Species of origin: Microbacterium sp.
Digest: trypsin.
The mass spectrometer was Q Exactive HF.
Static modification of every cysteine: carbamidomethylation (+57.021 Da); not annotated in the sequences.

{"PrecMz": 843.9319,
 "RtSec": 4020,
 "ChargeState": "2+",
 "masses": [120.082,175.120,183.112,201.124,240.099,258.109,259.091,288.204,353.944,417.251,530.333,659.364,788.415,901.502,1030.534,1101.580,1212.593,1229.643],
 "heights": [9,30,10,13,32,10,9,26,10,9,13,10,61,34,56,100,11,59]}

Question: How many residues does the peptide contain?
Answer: Length: 14 residues.

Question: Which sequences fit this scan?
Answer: ISEQQAEIEELELR
Conf.: confident, 99%

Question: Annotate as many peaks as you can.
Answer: 175.120 y(1), 183.112 b(2)-H2O, 201.124 b(2), 240.099 EQ-H2O internal, 258.109 EQ internal, 259.091 EE internal, 288.204 y(2), 417.251 y(3), 530.333 y(4), 659.364 y(5), 788.415 y(6), 901.502 y(7), 1030.534 y(8), 1101.580 y(9), 1229.643 y(10)

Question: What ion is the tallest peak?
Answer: Assignment for m/z 1101.580: y(9), i.e. the last 9 residues (AEIEELELR), charge 1+.

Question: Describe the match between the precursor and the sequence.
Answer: The calculated value is m/z 843.9309, and the resulting error is +1.2 ppm.